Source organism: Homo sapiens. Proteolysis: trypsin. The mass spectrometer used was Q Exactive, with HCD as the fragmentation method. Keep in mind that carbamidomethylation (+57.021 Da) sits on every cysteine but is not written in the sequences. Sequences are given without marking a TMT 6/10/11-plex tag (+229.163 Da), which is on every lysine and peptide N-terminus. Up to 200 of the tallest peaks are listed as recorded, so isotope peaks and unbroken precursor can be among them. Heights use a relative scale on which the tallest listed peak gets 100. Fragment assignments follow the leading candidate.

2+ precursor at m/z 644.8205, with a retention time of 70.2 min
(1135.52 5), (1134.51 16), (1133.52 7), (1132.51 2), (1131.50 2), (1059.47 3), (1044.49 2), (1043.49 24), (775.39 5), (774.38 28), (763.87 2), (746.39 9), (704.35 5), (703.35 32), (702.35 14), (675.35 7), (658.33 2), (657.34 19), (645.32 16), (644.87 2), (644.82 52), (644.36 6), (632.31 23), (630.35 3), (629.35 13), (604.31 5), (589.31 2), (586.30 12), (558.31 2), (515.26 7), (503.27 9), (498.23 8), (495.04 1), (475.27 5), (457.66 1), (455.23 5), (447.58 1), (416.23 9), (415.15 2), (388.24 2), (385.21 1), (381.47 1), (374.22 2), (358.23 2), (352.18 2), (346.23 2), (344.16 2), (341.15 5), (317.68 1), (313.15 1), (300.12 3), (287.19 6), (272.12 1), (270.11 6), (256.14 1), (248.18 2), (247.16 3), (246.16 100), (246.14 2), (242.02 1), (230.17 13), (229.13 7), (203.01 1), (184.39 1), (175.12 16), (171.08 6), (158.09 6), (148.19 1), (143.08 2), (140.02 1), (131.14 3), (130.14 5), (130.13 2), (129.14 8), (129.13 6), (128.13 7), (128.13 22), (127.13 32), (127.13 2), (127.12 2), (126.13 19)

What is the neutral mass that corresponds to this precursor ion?
The neutral mass is 1287.626 Da, from (m/z − 1.00728) × 2.

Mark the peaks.
175.12 [y1]; 246.16 [y2]; 515.26 [y5]; 657.34 [y7]; 287.19 [b1]; 374.22 [b2]; 503.27 [b3]; 632.31 [b4]; 703.35 [b5]; 774.38 [b6]; 1043.49 [b9]; 158.09 [y1-NH3]; 229.13 [y2-NH3]; 344.16 [y3-NH3]; 498.23 [y5-NH3]; 346.23 [a2]; 475.27 [a3]; 604.31 [a4]; 675.35 [a5]; 746.39 [a6]; 644.82 [prec^2]; 143.08 [int AA]; 270.11 [int PGD]; 272.12 [int EAA]; 341.15 [int APGD]; 230.17 [whole tag]; 126.13 [reporter ion]; 127.12 [reporter ion]; 127.13 [reporter ion]; 127.13 [reporter ion]; 128.13 [reporter ion]; 128.13 [reporter ion]; 129.13 [reporter ion]; 129.14 [reporter ion]; 130.13 [reporter ion]; 130.14 [reporter ion]; 131.14 [reporter ion]; 247.16 [y2 13C]; 645.32 [prec^2 13C]; 704.35 [b5 13C]; 775.39 [b6 13C]; 1044.49 [b9 13C]

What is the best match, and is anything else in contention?
1. GSEEAAPGDAR (firm)